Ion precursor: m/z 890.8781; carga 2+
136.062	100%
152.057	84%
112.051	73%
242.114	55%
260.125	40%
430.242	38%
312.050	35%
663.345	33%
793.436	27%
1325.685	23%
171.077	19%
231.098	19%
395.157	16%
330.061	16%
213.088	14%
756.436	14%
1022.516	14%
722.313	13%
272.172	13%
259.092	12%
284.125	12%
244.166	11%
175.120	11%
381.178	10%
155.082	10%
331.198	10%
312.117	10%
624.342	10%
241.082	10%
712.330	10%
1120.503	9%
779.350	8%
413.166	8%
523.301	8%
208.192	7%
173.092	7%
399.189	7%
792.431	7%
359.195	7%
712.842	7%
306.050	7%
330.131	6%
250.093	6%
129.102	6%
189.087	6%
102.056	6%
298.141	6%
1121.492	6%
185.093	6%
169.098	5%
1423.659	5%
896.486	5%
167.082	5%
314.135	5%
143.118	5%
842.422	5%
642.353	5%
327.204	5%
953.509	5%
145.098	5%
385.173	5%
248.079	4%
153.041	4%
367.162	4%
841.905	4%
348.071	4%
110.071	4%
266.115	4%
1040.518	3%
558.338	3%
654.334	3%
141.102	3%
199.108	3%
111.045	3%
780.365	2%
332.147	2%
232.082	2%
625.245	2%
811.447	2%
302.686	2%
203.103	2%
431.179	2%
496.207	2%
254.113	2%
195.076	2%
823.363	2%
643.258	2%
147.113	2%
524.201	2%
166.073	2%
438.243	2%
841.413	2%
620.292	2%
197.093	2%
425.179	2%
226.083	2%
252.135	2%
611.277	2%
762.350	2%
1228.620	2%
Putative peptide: EEATETPAETPAET[+79.9663]PK
ID confidence: fairly confident, 90%
Molecular formula: C71H114N17O34P; Calculated monoisotopic mass: 1779.7452 Da; Precursor mass error: -2.0 ppm; Explained intensity: 14%; Bond coverage: 10 of 15; From protein: Methyltransferase (NCU05301, Q7S8Z9); Position in protein: 591-606; Observed mass: 1779.742 Da; Stretches of unproven order: P7-E9, P11-E13
Fragment matches: 102.056 a1 | 129.102 y1-H2O | 147.113 y1 | 231.098 a2 | 241.082 b2-H2O | 244.166 y2 | 259.092 b2 | 312.117 b3-H2O | 327.204 y3-H3PO4 | 330.131 b3 | 413.166 b4-H2O | 425.179 y3 | 431.179 b4 | 611.277 y11++ | 624.342 y6-H3PO4 | 643.258 b6-H2O | 722.313 y6 | 823.363 y7 | 1022.516 y10-H3PO4 | 1120.503 y10

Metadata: Source species: Neurospora crassa. Sample details: strain: FGSC 2489; genotype: wild type; medium: Vogel's salts, pre-grown on 2% sucrose; treatment: D-glucose; dose: 2 mM; time: 2 minute; extract: IMAC phosphopeptide enrichment. Peptides were produced with trypsin as the protease. Measurements were performed with Q Exactive as the instrument.